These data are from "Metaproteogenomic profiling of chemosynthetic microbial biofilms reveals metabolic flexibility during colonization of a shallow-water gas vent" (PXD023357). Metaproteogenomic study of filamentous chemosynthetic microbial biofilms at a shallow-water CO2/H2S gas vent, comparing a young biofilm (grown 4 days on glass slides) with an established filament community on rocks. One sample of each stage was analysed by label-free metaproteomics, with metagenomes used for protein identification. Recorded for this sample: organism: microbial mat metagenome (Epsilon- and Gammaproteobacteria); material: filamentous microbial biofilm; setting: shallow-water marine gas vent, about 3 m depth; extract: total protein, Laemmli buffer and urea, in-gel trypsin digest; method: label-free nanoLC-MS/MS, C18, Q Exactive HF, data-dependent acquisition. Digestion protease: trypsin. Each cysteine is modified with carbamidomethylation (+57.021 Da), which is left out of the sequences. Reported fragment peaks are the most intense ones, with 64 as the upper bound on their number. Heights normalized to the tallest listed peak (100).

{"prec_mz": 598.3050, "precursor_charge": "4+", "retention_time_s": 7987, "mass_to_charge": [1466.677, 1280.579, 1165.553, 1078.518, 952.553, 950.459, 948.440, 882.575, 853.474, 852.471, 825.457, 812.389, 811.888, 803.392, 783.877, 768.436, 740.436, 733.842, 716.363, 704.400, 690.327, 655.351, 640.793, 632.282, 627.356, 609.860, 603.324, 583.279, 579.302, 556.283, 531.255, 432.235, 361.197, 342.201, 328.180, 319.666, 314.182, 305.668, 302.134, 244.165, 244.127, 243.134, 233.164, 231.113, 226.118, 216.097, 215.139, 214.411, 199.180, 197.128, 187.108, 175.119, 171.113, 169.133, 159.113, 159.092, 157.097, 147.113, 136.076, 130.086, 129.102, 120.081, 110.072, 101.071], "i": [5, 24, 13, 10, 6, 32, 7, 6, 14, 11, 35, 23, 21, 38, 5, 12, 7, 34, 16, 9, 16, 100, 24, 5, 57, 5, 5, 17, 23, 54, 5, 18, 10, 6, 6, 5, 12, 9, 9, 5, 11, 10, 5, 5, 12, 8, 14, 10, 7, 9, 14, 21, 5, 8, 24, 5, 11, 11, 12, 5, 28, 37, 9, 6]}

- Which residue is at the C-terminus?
  R = arginine.

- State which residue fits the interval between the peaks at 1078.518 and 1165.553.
  The step is 87.035; serine (S) has residue mass 87.032 and matches it.

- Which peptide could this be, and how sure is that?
  ERGVNVIGVSVDSQFSHFAWR [99%]

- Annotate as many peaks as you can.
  {"175.119": "y1", "361.197": "y2", "432.235": "y3", "579.302": "y4", "716.363": "y5", "803.392": "y6", "950.459": "y7", "1078.518": "y8", "1165.553": "y9", "583.279": "y9++", "1280.579": "y10", "640.793": "y10++", "690.327": "y11++", "1466.677": "y12", "733.842": "y12++", "811.888": "y14++", "556.283": "b5", "655.351": "b6", "328.180": "b6++", "768.436": "b7", "825.457": "b8", "531.255": "y8-NH3++", "632.282": "y10-NH3++", "319.666": "b6-NH3++", "627.356": "a6", "740.436": "a7", "129.102": "internal GV-CO", "157.097": "internal GV", "159.113": "internal VS-CO", "171.113": "internal IG", "187.108": "internal VS", "216.097": "internal SQ", "226.118": "internal GVS-H2O", "244.127": "internal GVS", "302.134": "internal SVD", "101.071": "imm Q", "110.072": "imm H", "120.081": "imm F", "159.092": "imm W", "812.389": "y14++ isotope"}

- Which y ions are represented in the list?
  y1, y2, y3, y4, y5, y6, y7, y8, y9, y10, y11, y12 and y14.

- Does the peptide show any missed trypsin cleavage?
  The peptide has 1, after R2.

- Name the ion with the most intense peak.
  That's b6 at m/z 655.351, in other words the first 6 residues (ERGVNV), charge 1+.

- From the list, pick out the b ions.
  b5, b6, b7 and b8.